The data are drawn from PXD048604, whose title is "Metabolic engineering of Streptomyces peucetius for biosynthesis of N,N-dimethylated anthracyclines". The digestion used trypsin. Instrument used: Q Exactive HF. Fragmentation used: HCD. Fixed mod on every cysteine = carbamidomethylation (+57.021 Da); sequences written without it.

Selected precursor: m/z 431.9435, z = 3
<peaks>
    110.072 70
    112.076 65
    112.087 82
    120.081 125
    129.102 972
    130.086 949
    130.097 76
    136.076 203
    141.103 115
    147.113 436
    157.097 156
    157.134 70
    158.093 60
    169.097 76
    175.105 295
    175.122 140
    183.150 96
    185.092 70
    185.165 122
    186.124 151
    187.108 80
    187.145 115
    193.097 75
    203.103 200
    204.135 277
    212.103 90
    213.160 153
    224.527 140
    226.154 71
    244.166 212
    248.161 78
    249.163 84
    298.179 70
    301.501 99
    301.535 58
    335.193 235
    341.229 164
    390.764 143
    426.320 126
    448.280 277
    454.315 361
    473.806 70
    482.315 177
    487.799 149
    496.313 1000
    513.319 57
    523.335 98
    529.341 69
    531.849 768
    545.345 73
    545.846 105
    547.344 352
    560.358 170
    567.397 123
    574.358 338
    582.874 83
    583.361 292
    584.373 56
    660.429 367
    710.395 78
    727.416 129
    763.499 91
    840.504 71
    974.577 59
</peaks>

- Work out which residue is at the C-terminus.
  K (lysine).

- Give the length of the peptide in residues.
  12 amino acid residues.

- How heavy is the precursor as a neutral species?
  From (m/z − 1.00728) × 3 we get 1292.809 Da.

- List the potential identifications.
    RIALIGRPNVGK, 0.99

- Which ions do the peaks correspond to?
  112.087: Imm-R-NH3
129.102: y1-H2O
130.086: y1-NH3
147.113: y1
186.124: y2-H2O
187.108: y2-NH3
204.135: y2
341.229: b3
390.764: b7²⁺
426.320: a4
454.315: b4
487.799: b9-NH3²⁺
496.313: b9²⁺
545.846: b10²⁺
567.397: b5
574.358: b11²⁺
710.395: y7-NH3
727.416: y7
763.499: b7-NH3
840.504: y8
Probably co-isolated: TTIVLSTK, charge 2, m/z 431.77; its peaks: b2 203.103, y2 248.161, y3 335.193, y4 448.280, y5 547.344, y6 660.429